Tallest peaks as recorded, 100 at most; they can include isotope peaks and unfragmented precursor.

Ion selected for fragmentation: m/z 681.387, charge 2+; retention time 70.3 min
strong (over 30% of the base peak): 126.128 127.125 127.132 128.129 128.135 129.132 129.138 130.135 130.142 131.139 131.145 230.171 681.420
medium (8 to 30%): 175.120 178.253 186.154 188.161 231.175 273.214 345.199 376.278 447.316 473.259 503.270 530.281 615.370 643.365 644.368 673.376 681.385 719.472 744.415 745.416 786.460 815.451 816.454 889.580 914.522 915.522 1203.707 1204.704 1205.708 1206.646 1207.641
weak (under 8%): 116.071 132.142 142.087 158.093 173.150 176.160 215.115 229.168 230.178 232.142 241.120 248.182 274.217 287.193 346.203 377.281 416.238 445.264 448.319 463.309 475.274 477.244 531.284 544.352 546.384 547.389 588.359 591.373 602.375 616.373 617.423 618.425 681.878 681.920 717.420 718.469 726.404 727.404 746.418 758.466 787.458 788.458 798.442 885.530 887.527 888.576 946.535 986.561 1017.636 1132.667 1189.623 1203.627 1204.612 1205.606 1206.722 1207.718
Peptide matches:
- [+229.1629]-GESIGLVGSTGR: 99%
Modified residues: a TMT 6/10/11-plex tag on the N-terminus | Elemental formula: C54[13C]4H101N16[15N]O20 | Calculated monoisotopic mass: 1360.7513 Da | Intensity explained: 62% | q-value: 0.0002 | Species: Desulfitobacterium hafniense | Observed mass: 1360.759 Da | Order not shown by the fragments: I4-G5, G8-T10
Marked peaks: reporter ion at 126.128; reporter ion at 127.125; reporter ion at 127.132; reporter ion at 128.129; reporter ion at 128.135; reporter ion at 129.132; reporter ion at 129.138; reporter ion at 130.135; reporter ion at 130.142; reporter ion at 131.139; reporter ion at 131.145; reporter ion isotope at 132.142; y(1)-17 at 158.093; y(1) at 175.120; y(2)-17 at 215.115; whole tag at 230.171; whole tag isotope at 231.175; y(2) at 232.142; b(1) at 287.193; y(7)^2+ at 345.199; b(2) at 416.238; a(3) at 475.274; y(5) at 477.244; b(3) at 503.270; b(5) at 673.376; p^2+ at 681.385; a(6) at 758.466; b(6) at 786.460; b(6) isotope at 787.458; b(7) at 885.530; y(10) at 946.535
Likely co-fragmented peptide: [+229.1629]-DQGLTAVAK[+229.1629], 2+, precursor 680.92. Ions: y(1) at 376.278; y(2) at 447.316; b(2) at 473.259; b(3) at 530.281; y(3) at 546.384; y(4) at 617.423; b(4) at 643.365; y(5) at 718.469; b(5) at 744.415; b(6) at 815.451; y(7) at 888.576; b(7) at 914.522

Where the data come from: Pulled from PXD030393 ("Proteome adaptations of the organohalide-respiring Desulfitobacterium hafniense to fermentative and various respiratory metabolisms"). Sample: Desulfitobacterium hafniense DCB-2. Conditions of this sample: strain: DCB-2; material: cells; extract: OFF-Gel peptide fraction; fraction: 07. Digestion enzyme: trypsin. MS/MS on Orbitrap Fusion Lumos, fragmentation by HCD.